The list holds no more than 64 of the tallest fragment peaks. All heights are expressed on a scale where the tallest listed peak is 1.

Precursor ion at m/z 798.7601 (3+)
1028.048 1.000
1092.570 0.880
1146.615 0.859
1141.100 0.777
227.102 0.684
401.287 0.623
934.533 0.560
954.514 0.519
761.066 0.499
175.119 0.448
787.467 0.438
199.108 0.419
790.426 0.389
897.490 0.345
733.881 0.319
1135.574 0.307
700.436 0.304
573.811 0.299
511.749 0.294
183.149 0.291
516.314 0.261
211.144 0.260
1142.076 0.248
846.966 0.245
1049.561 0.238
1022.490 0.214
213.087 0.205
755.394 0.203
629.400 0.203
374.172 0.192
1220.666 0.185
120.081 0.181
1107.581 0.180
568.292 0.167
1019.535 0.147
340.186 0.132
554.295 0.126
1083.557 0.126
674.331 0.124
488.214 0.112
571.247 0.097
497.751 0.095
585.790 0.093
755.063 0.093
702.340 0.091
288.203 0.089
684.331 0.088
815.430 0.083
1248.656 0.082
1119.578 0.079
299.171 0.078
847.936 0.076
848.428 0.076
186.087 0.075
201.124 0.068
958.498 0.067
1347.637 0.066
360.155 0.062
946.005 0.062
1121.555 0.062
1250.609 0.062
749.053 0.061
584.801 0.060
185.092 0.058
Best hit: none found
Precursor neutral mass: 2393.258 Da

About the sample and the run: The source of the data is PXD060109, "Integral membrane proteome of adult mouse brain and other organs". Taxonomy: Mus musculus. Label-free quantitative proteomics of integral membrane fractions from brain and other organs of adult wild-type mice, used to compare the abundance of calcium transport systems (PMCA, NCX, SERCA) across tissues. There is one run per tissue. Experimental condition: genotype: wild type; material: kidney; extract: integral membrane fraction (carbonate-extracted); time: adult. The digestion used trypsin.